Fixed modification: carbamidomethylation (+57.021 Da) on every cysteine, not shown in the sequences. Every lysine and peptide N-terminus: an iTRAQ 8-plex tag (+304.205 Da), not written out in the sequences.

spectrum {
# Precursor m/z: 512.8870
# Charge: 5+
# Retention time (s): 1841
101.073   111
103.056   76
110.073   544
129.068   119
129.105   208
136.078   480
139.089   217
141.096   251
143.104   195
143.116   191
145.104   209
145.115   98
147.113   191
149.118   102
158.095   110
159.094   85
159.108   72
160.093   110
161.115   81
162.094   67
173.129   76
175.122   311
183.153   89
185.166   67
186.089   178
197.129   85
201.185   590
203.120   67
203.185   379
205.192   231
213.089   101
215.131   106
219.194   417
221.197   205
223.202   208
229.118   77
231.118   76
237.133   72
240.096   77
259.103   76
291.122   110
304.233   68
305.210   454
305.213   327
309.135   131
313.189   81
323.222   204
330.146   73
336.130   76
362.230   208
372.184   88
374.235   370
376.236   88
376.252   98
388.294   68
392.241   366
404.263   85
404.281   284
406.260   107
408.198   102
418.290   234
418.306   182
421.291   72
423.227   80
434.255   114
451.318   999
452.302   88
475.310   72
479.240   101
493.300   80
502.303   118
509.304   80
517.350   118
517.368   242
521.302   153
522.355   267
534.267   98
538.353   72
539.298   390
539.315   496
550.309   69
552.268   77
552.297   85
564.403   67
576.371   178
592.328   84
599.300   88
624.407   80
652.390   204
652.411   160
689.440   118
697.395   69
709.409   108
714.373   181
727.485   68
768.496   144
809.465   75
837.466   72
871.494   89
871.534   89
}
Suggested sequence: SFIGQQFAVGNHVYSVAK [0.90]
Elemental formula: C104[13C]14H182N30[15N]2O31
Calculated mass: 2559.4059 Da
Matched intensity: 27%
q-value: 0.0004
Taxon: Felis catus
Order not fixed by the main ion series: Q6-V13, Y14-V16
Assignments:
110.07,imm(H)
136.08,imm(Y)
305.21,whole tag
392.24,b1
408.20,int VGNH
451.32,y1
521.30,b2-18
522.36,y2
539.32,b2
624.41,a3
652.39,b3
709.41,b4
837.47,b5
871.53,y5

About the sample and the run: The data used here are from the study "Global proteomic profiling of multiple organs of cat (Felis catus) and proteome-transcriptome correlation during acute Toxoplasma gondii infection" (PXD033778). Sampled organism(s): Felis catus. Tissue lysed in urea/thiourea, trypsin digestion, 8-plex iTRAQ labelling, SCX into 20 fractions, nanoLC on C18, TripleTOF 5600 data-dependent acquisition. Sample details: time: 7 days post-infection. Proteolytic enzyme: trypsin. MS instrument: TripleTOF 5600.